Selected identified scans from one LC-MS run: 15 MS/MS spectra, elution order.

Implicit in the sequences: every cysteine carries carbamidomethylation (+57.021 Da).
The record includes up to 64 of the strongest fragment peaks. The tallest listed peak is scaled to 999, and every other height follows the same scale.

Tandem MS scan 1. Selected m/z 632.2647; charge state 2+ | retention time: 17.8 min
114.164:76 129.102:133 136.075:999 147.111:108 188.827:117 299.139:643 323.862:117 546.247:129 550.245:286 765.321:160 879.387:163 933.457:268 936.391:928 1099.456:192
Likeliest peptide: YYGNNTCNTR at M+1 - high
Explained intensity: 78% | Stretches of unproven order: N5-T6, C7-R10
Fragment assignments: 136.075 imm Y, 936.391 y(8), 299.139 a(2), 550.245 y(4), 1099.456 y(9), 879.387 y(7), 765.321 y(6)

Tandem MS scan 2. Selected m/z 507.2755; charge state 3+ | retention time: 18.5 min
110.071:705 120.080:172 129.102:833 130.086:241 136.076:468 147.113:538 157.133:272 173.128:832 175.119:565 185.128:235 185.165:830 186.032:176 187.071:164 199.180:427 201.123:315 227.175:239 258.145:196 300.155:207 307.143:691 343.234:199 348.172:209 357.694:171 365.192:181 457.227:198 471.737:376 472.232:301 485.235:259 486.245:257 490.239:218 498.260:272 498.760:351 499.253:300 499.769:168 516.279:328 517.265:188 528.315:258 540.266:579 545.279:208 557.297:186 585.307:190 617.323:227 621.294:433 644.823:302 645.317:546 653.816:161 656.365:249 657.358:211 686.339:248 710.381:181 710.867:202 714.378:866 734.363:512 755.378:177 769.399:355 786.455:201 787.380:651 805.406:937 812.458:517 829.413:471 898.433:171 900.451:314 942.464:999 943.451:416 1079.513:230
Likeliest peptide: VIQVHHALDETTR at M+1 - high
Explained intensity: 38% | Stretches of unproven order: Q3-V4, D9-T12
Fragment assignments: 942.464 y(8), 805.406 y(7), 185.165 a(2), 110.071 imm H, 787.380 y(7)-H2O, 540.266 y(9)++, 175.119 y(1), 645.317 y(11)-NH3++, 734.363 y(6), 621.294 y(5), 471.737 y(8)++, 498.760 b(9)-NH3++, 644.823 y(11)-H2O++, 1079.513 y(9), 300.155 int(ALD), 365.192 int(QVH), 710.381 y(12)++, 653.816 y(11)++

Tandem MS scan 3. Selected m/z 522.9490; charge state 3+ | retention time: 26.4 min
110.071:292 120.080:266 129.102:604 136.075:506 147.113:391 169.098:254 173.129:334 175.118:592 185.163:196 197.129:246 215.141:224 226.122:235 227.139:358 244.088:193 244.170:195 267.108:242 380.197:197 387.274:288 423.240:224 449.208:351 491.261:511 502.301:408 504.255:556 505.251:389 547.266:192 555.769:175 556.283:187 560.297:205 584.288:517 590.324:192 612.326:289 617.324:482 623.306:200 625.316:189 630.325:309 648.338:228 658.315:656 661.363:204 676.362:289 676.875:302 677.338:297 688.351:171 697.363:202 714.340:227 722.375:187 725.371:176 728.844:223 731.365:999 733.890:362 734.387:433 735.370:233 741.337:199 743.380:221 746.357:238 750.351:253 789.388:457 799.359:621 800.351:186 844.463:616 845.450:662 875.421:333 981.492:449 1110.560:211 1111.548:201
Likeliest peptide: VDKIEHLNDDVIR at M+1 - high
Explained intensity: 34% | Stretches of unproven order: V11-I12
Fragment assignments: 731.365 y(6), 844.463 y(7), 175.118 y(1), 491.261 y(8)++, 617.324 y(5), 981.492 y(8), 734.387 y(12)++ iso1, 502.301 y(4), 733.890 y(12)++, 110.071 imm H, 612.326 y(10)++, 676.362 y(11)++, 387.274 y(3), 714.340 y(6)-NH3, 1110.560 y(9), 547.266 y(9)-NH3++, 722.375 b(6), 725.371 y(12)-NH3++

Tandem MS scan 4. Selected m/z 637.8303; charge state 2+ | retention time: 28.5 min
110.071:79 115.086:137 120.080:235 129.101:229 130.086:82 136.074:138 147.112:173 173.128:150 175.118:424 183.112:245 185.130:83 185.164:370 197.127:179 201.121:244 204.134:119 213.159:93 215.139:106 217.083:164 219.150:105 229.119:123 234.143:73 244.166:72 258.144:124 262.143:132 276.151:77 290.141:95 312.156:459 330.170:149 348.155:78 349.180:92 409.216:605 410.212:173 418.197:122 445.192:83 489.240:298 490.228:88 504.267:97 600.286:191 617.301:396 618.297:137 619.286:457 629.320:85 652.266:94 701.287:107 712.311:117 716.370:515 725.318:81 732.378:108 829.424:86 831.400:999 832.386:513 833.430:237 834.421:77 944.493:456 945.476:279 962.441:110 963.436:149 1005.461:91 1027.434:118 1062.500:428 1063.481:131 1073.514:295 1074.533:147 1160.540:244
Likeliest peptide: LSEIDVQAQDR at M+1 - fairly high
Explained intensity: 40% | Stretches of unproven order: none
Fragment assignments: 831.400 y(7), 716.370 y(6), 312.156 b(3)-H2O, 944.493 y(8), 175.118 y(1), 617.301 y(5), 489.240 y(4), 1073.514 y(9), 183.112 b(2)-H2O, 1160.540 y(10), 201.121 b(2), 173.128 a(2), 330.170 b(3), 418.197 y(3), 290.141 y(2), 445.192 int(SEID)

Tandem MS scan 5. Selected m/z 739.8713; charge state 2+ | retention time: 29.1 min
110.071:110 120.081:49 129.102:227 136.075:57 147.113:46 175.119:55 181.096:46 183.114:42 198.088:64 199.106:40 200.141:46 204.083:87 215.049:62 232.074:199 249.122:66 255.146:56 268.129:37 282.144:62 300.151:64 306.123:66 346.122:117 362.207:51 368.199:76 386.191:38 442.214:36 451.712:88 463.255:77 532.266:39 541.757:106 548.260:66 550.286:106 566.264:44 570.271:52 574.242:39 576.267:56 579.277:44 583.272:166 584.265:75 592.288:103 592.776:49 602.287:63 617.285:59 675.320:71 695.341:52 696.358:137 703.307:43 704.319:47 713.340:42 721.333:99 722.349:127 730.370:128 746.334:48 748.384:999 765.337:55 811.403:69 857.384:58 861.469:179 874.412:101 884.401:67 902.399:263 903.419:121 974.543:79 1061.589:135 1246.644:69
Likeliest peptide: ACGQSLIPTSTGSAK at M+1 - high
Explained intensity: 43% | Stretches of unproven order: A1-C2, G3-Q4, P8-T9, G12-A14
Fragment assignments: 748.384 y(8), 129.102 y(1)-H2O, 232.074 b(2), 861.469 y(9), 1061.589 y(11), 730.370 b(7), 550.286 y(6), 204.083 a(2), 974.543 y(10), 463.255 y(5), 1246.644 y(13), 695.341 y(14)-NH3++, 362.207 y(4), 200.141 y(2)-H2O, 147.113 y(1), 713.340 b(7)-NH3, 532.266 y(6)-H2O

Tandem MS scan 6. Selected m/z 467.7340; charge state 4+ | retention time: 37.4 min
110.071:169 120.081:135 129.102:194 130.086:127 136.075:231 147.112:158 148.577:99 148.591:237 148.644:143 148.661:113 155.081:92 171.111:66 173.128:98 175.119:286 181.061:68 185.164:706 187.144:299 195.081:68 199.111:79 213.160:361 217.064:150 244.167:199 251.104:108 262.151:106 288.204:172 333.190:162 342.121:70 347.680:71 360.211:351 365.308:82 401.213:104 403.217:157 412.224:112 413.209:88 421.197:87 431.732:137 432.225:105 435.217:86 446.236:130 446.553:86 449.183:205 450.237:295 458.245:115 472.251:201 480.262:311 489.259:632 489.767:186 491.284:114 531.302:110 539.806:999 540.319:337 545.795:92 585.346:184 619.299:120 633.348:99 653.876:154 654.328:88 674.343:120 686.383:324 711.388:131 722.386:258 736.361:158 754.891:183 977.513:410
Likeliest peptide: M(+15.99)NPSDLDPLREHLASR at M+1 - high
Explained intensity: 24% | Stretches of unproven order: M1-P3, L6-D7, L9-L13
Fragment assignments: 539.806 y(9)++, 360.211 y(9)+++, 175.119 y(1), 754.891 y(13)++, 110.071 imm H, 333.190 y(3), 653.876 y(11)++, 711.388 y(12)++, 491.284 y(8)++, 531.302 y(9)-NH3++, 262.151 y(2), 633.348 int(PLREH), 347.680 y(6)-H2O++

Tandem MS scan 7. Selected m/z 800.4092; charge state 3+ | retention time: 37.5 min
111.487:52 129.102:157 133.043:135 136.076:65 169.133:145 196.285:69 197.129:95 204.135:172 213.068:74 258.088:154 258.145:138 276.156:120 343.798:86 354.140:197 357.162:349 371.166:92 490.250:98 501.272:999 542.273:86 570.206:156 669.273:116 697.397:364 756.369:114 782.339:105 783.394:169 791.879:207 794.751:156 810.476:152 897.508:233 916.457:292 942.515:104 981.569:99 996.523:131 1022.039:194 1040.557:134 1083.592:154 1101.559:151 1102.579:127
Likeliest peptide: CPVAAIRPAM(+15.99)VN(+0.98)GKPSLEVDEK at M+1 - fairly high
Explained intensity: 26% | Stretches of unproven order: C1-P2, A4-M10, V11-N12, G13-K14, P15-E18, V19-D20, E21-K22
Fragment assignments: 357.162 b(3), 916.457 y(8), 129.102 y(1)-H2O, 258.088 b(2), 1101.559 y(10), 258.145 y(2)-H2O, 133.043 a(1), 276.156 y(2), 490.250 y(4), 542.273 b(10)++

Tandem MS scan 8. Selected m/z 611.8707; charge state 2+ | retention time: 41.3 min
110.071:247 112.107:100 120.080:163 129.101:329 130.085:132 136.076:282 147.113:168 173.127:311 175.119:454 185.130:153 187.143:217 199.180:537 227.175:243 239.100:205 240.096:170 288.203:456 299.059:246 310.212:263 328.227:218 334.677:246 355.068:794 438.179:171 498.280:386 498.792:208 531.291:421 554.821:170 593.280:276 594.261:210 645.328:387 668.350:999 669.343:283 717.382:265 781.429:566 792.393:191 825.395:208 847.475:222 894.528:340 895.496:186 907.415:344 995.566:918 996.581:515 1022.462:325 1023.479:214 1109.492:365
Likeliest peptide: ILTLLHENIR at M+1 - high
Explained intensity: 46% | Stretches of unproven order: E7-N8
Fragment assignments: 668.350 y(5), 995.566 y(8), 781.429 y(6), 199.180 a(2), 288.203 y(2), 175.119 y(1), 531.291 y(4), 498.280 y(8)++, 894.528 y(7), 310.212 b(3)-H2O, 110.071 imm H, 334.677 y(5)++, 227.175 b(2), 328.227 b(3), 554.821 y(9)++

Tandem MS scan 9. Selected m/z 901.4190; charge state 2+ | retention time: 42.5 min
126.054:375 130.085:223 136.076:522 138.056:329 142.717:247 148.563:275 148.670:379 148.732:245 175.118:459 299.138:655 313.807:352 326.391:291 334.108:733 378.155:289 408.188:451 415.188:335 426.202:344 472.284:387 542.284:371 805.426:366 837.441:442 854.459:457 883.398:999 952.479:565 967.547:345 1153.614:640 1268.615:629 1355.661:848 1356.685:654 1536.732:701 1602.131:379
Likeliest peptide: GEM(+15.99)ISDGELNSHDILR - fairly high
Explained intensity: 29% | Stretches of unproven order: G1-M3, G7-E8, N10-L15
Fragment assignments: 1355.661 y(12), 334.108 b(3), 1153.614 y(10), 1268.615 y(11), 175.118 y(1), 854.459 y(7), 967.547 y(8)

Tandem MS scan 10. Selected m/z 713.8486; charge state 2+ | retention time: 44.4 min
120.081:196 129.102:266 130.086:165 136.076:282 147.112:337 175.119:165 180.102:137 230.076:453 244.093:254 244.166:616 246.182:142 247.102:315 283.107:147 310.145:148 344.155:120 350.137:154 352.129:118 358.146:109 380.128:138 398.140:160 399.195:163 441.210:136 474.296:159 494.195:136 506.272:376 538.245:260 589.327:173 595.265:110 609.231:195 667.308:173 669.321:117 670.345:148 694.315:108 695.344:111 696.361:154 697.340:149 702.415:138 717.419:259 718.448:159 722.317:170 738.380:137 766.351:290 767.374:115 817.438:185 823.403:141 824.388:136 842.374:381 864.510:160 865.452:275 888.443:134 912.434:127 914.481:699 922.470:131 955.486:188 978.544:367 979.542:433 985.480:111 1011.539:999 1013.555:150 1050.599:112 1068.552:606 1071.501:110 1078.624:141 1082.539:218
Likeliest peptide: GGDQGPPDLDEVVK at M+1 - high
Explained intensity: 34% | Stretches of unproven order: G1-D3, E11-V12
Fragment assignments: 1011.539 y(9), 914.481 y(8), 1068.552 y(10), 230.076 b(3), 506.272 y(9)++, 147.112 y(1), 129.102 y(1)-H2O, 817.438 y(7), 589.327 y(5), 130.086 y(1)-NH3, 474.296 y(4), 246.182 y(2), 702.415 y(6), 494.195 b(6)-H2O

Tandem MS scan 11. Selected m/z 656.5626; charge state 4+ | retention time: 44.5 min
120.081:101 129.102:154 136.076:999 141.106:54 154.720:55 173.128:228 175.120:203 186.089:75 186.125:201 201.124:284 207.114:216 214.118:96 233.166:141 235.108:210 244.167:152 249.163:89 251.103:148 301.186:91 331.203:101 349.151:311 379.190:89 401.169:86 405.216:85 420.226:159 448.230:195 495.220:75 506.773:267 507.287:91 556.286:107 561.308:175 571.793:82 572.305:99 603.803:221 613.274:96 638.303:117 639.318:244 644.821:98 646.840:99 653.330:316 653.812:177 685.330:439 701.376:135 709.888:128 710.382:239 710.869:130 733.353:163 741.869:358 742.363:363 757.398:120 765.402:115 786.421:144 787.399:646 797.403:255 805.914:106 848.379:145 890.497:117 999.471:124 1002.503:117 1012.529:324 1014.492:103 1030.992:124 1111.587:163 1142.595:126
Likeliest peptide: YANVLGDDYQLYGM(+15.99)SKPEREEK at M+2 - fairly high
Explained intensity: 40% | Stretches of unproven order: Y1-A2, V4-L5, G6-D7, Y9-Q10, G13-K16, P17-K22
Fragment assignments: 136.076 imm Y, 787.399 y(6), 685.330 y(11)++, 741.869 y(12)++, 653.330 y(11)-CH4SO++, 349.151 b(3), 603.803 y(10)++, 207.114 a(2), 235.108 b(2), 561.308 b(5), 733.353 b(7), 129.102 y(1)-H2O, 848.379 b(8), 401.169 int(LGDD), 405.216 int(YQL), 571.793 y(10)-CH4SO++

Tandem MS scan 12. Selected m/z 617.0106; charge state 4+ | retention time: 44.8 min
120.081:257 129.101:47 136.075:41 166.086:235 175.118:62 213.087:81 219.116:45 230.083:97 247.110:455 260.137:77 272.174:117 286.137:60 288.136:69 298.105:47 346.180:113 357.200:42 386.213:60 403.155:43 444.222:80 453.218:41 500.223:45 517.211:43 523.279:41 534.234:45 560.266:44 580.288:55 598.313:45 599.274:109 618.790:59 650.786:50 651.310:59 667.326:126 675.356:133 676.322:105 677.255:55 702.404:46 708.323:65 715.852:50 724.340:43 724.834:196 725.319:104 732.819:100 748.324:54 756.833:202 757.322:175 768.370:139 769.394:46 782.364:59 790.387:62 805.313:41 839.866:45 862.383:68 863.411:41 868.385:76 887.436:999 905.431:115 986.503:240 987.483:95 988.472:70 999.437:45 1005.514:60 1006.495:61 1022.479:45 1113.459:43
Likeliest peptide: TWDNCQFPDFTM(+15.99)HTSGHNPR at M+1 - high
Explained intensity: 47% | Stretches of unproven order: T1-W2, C5-F7, F10-M12
Fragment assignments: 887.436 y(8)-H2O, 120.081 imm F, 756.833 y(13)++, 724.834 y(13)-CH4SO++, 768.370 y(7), 667.326 y(6), 272.174 y(2), 905.431 y(8), 213.087 int(PD), 444.222 y(8)-H2O++, 260.137 a(2), 988.472 y(9)-CH4SO, 288.136 b(2), 708.323 y(12)++, 175.118 y(1), 386.213 y(3), 580.288 y(5), 748.324 y(13)-NH3++, 650.786 y(11)++, 403.155 b(3), 517.211 b(4), 523.279 y(4), 453.218 y(8)++

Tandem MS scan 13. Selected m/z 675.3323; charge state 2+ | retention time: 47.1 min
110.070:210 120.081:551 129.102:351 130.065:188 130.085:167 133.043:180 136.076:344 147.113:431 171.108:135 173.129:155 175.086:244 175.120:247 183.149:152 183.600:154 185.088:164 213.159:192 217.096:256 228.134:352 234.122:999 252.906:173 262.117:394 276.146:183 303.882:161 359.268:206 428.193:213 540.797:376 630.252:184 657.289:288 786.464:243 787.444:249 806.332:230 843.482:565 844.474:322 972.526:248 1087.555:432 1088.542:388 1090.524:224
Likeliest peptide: NFDEGPACVIVK at M+1 - high
Explained intensity: 36% | Stretches of unproven order: N1-F2, P6-V9, I10-V11
Fragment assignments: 843.482 y(8), 120.081 imm F, 1087.555 y(10), 147.113 y(1), 262.117 b(2), 129.102 y(1)-H2O, 972.526 y(9), 786.464 y(7), 359.268 y(3), 133.043 imm C(cam), 130.085 y(1)-NH3

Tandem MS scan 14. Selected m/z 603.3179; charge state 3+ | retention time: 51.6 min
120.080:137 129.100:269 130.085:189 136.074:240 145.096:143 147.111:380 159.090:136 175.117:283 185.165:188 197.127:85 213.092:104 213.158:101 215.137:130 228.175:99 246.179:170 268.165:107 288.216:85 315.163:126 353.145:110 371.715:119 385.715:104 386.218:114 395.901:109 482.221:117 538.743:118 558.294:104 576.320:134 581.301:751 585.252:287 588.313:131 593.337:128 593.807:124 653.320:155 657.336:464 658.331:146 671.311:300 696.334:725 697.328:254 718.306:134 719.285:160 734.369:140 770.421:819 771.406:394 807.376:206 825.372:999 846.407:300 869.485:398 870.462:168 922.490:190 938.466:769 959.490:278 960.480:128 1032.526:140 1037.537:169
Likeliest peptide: M(+15.99)NKPAVLVLEDGTTFR at M+1 - fairly high
Explained intensity: 51% | Stretches of unproven order: M1-V6, G12-F15
Fragment assignments: 825.372 y(7), 770.421 b(7), 938.466 y(8), 581.301 y(5), 696.334 y(6), 657.336 b(6), 869.485 b(8), 175.117 y(1), 807.376 y(7)-H2O, 185.165 int(VL-CO), 1037.537 y(9), 734.369 b(14)-H2O++, 120.080 imm F, 593.337 b(6)-CH4SO, 386.218 b(7)++ iso1, 268.165 int(PAV), 385.715 b(7)++, 213.158 int(VL)

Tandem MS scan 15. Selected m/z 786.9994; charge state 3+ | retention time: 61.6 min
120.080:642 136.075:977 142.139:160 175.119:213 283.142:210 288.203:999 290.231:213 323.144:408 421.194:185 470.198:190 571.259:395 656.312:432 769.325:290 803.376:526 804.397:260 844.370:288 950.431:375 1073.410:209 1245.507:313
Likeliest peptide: AHNIGYFFYN(+0.98)GGGDSADTCYK at M+1 - fairly high or AHNIGYFFYNGGGDSADTCYK at M+2 - very low
Explained intensity: 57% | Stretches of unproven order: A1-N3, I4-Y6, Y9-G11, G12-D17, C19-K21
Fragment assignments, assuming the first: 136.075 imm Y, 120.080 imm F, 803.376 b(7), 656.312 b(6), 323.144 b(3), 571.259 y(4), 950.431 b(8), 1073.410 y(10), 470.198 y(3)

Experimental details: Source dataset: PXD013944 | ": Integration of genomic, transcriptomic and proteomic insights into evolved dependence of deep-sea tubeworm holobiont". Metaproteomic profiling of the symbiont-bearing trophosome of a methane-seep tubeworm, integrated with symbiont genome and holobiont transcriptome data, to study host-symbiont interdependence. Trophosome tissue from three individuals served as replicates; there are no experimental treatment groups. Trophosome proteins extracted, separated by SDS-PAGE, in-gel trypsin digested; LC-MS/MS on LTQ Orbitrap; Mascot search against host and symbiont databases, emPAI quantitation. Recorded for this sample: organism: Paraescarpia echinospica with endosymbiont; material: trophosome; setting: deep-sea cold seep. Proteolysis: trypsin. The measurements were made on LTQ Orbitrap.